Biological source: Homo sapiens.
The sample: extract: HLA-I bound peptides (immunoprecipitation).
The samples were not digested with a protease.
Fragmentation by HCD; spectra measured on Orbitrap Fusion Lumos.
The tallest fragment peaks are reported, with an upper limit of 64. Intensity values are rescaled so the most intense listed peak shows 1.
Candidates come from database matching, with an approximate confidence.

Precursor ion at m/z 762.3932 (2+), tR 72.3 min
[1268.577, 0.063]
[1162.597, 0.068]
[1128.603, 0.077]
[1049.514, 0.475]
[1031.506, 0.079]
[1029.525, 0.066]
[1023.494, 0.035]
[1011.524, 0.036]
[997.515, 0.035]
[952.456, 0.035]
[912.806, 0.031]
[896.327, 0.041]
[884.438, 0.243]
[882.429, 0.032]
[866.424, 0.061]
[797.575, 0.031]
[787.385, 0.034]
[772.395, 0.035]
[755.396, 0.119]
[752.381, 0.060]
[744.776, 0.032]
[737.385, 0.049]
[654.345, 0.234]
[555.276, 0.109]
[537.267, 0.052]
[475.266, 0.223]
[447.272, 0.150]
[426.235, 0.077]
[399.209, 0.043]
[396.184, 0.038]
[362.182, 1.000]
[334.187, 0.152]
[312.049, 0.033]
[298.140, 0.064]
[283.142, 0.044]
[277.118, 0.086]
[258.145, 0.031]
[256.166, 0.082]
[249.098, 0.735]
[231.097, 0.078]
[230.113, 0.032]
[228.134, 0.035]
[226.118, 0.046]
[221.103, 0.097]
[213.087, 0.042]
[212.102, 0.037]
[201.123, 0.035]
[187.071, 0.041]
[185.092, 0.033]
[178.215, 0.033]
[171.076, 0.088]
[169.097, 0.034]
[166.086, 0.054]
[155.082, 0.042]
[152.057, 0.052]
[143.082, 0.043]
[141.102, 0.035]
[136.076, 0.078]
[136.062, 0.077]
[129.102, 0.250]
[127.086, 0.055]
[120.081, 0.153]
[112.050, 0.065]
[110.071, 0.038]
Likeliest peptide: [-17.0265]-QHILPAEKEVTEF
Confidence: 0.99
Chemical formula: C70H106N16O22; Mass error: +3.3 ppm; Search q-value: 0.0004; Source protein: Acyl-CoA dehydrogenase family member 11 (ACAD11, Q709F0); Observed mass: 1522.772 Da
Assignments: b3 362.182, b2 249.098, y9 1049.514, internal PAEKEV 654.345, b4 475.266, imm. F 120.081, a3 334.187, a4 447.272, internal PAEKE 555.276, a2 221.103, y2-18 277.118, y9-18 1031.506, internal TE 231.097, b10 1128.603, internal PAEK 426.235, y10 1162.597, internal PAE 298.140, y6 752.381, y1 166.086, internal TE-18 213.087, imm. H 110.071, b9-18 1011.524, b7 772.395, internal VT 201.123, y8 952.456, internal PA-28 141.102, internal PA 169.097, internal EK 258.145